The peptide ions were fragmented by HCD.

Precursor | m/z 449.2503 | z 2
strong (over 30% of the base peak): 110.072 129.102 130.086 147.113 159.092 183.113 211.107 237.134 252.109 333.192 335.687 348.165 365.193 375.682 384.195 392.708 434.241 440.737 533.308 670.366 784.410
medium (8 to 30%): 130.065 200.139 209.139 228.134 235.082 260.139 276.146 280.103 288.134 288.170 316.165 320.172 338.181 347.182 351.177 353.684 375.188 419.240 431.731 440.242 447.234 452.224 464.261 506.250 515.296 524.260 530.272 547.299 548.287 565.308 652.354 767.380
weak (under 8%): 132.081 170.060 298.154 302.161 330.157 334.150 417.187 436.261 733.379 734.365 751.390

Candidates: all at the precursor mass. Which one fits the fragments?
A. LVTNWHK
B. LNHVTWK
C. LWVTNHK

(B)
Matched b and y ions stand at 4 for A, 13 for B and 4 for C.

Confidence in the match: 99%
Identified fragments: y5++ = 335.687, y3 = 434.241, y5 = 670.366, y1 = 147.113, y4 = 533.308, b3 = 365.193, y1-H2O = 129.102, y6++ = 392.708, prec-NH3++ = 440.737, y1-NH3 = 130.086, Imm-H = 110.072, Imm-W = 159.092, y2 = 333.192, b3-NH3 = 348.165, y6 = 784.410, internal HV = 237.134, internal NH = 252.109, b2-NH3 = 211.107, y6-NH3++ = 384.195, internal HV-CO = 209.139, internal NHV = 351.177, b3-H2O = 347.182, b2 = 228.134, b5-H2O = 547.299, internal HVT = 338.181, internal TW = 288.134, b5-NH3 = 548.287, b4 = 464.261, b4-NH3 = 447.234, b5 = 565.308, internal TW-CO = 260.139, internal HVT-H2O = 320.172, internal NHVT = 452.224, a2 = 200.139, y6-NH3 = 767.380, prec-H2O++ = 440.242, y2-NH3 = 316.165, y5-H2O = 652.354, y4-H2O = 515.296, internal HVTW = 524.260, b6-H2O = 733.379, b6 = 751.390, b6-NH3 = 734.365